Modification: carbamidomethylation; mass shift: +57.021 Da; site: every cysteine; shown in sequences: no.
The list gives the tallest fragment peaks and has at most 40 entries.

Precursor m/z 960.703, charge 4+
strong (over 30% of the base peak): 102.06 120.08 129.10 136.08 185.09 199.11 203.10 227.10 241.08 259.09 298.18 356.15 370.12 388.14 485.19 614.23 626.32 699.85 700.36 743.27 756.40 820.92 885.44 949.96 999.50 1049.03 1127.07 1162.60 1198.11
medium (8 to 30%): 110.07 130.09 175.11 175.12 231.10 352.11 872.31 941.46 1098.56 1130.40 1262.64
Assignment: TTIPEEEEEEEEAAGVVVEEELFHQQGTPRASNR
Confidence: very likely
Alternative assignments: nothing close
Mods: none
Theoretical neutral mass: 3838.7769 Da
Share of listed intensity explained: 91%
Bonds covered: 15 of 33
Source protein: Lamin-B1 (LMNB1, P20700)
Position in protein: 548-581
Organism: Homo sapiens
Neutral mass: 3838.783 Da
Explained peaks: y17²⁺ at 999.50, y18²⁺ at 1049.03, b2-H2O at 185.09, int(EE) at 259.09, int(PE) at 227.10, y16²⁺ at 949.96, int(EE-H2O) at 241.08, y20²⁺ at 1127.07, int(PEE) at 356.15, b2 at 203.10, immonium E at 102.06, int(TP) at 199.11, b3-H2O at 298.18, y15²⁺ at 885.44, y21²⁺ at 1162.60, y11²⁺ at 626.32, int(EEE-H2O) at 370.12, int(PEEE) at 485.19, y12²⁺ 13C at 700.36, y22²⁺ at 1198.11, int(PEEEE) at 614.23, y13²⁺ at 756.40, int(EEE) at 388.14, y12²⁺ at 699.85, int(PEEEEE) at 743.27, y14²⁺ at 820.92, immonium F at 120.08, immonium H at 110.07, y1 at 175.12, y23²⁺ at 1262.64, y16-NH3²⁺ at 941.46, a2 at 175.11, int(EE-CO) at 231.10, y19²⁺ at 1098.56

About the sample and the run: The origin of the sample is Homo sapiens. Conditions of this sample: material: peripheral blood mononuclear cells; treatment: inflammatory stimulation; extract: nuclear proteins; method: Q Exactive LC-MS/MS. Digestion of the proteins employed trypsin. MS2 fragmentation method: HCD.